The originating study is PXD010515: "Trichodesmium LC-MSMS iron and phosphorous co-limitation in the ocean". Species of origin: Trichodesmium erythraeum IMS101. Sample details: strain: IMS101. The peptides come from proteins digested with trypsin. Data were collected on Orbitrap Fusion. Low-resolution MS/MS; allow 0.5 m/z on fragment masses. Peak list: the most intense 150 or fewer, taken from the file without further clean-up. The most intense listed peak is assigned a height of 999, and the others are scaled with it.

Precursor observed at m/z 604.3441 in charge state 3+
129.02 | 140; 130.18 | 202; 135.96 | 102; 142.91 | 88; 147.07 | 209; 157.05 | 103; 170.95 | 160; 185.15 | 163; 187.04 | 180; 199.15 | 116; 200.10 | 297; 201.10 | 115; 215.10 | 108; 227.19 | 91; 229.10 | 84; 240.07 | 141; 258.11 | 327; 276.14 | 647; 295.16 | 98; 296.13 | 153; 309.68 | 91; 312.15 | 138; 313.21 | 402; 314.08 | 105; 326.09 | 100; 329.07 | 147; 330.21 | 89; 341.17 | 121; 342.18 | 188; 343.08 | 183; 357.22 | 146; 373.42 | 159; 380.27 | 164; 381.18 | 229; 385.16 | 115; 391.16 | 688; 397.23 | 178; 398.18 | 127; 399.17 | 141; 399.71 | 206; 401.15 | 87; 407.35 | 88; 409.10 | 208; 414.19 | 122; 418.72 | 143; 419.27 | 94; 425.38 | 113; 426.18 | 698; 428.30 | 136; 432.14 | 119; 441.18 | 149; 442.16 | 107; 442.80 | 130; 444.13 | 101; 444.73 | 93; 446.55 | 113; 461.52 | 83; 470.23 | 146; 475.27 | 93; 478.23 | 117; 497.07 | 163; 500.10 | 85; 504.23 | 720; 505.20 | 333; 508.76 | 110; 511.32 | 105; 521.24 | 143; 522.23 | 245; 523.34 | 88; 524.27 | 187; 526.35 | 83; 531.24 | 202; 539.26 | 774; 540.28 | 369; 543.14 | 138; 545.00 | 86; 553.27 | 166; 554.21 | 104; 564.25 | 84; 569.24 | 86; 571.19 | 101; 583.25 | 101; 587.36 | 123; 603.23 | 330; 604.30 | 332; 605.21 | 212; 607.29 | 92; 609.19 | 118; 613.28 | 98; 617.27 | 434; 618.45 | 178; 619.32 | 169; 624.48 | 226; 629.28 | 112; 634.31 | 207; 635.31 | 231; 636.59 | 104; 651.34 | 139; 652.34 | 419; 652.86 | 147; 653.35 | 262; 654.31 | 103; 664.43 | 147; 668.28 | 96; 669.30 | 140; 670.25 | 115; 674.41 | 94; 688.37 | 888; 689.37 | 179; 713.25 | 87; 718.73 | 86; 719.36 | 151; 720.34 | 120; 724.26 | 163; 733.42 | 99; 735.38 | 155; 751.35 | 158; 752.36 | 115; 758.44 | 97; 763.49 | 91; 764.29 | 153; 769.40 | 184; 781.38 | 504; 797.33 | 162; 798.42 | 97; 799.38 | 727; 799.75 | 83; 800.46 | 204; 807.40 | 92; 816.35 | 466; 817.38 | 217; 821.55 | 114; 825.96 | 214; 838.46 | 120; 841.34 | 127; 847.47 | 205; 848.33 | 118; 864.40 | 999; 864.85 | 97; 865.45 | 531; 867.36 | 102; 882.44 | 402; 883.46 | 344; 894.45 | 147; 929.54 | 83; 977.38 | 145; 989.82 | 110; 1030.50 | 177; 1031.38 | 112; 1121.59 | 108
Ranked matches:
* LPTLNIETIQAIIDEK: 99%
Modifications: none
Elemental formula: C81H139N19O27
Mass error: +0.9 ppm
Explained intensity: 33%
Cleavages seen: 12 of 15
Source protein: DUF1823 domain-containing protein (Tery_2882, Q110M0)
Neutral mass: 1810.010 Da
Peak labels:
129.02,y1-H2O+
147.07,y1+
276.14,y2+
312.15,b3+
391.16,y3+
504.23,y4+
521.24,b5-H2O+
522.23,b5-NH3+
523.34,b5-NH3+ isotope
539.26,b5+
540.28,b5+ isotope
617.27,y5+
618.45,y5+ isotope
634.31,b6-H2O+
635.31,b6-NH3+
652.34,b6+
688.37,y6+
689.37,y6+ isotope
781.38,b7+
799.38,y7-NH3+
816.35,y7+
817.38,y7+ isotope
882.44,b8+
929.54,y8+
1030.50,y9+
1031.38,y9+ isotope